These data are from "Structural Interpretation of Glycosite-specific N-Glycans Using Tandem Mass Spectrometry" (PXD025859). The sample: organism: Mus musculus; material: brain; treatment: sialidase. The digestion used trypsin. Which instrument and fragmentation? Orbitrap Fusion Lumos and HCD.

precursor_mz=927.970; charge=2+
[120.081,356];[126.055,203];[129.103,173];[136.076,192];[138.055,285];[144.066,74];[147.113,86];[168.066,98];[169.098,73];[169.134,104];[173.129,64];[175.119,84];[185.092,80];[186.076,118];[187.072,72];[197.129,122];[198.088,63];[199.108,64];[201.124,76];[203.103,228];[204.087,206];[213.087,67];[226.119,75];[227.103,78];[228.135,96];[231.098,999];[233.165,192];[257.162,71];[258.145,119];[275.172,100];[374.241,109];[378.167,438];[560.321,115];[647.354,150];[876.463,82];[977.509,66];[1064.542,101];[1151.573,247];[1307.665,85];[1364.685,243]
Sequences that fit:
1. TEFIGGVSSTTQSWVQK - firm
Molecular formula: C82H127N21O28; Calculated mass: 1853.9159 Da; Intensity explained: 63%; Bond coverage: 13 of 16; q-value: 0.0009
Fragment annotation: y1 +K 147.113; y2 +Q 275.172; y3 +V 374.241; y4 +W 560.321; y5 +S 647.354; y7 +TQ 876.463; y8 +T 977.509; y9 +S 1064.542; y10 +S 1151.573; y12 +GV 1307.665; y13 +G 1364.685; b2 +TE 231.098; b3 +F 378.167; y1-H2O 129.103; y2-H2O 257.162; y2-NH3 258.145; b2-H2O 213.087; a2 203.103; VQ internal 228.135; F immonium 120.081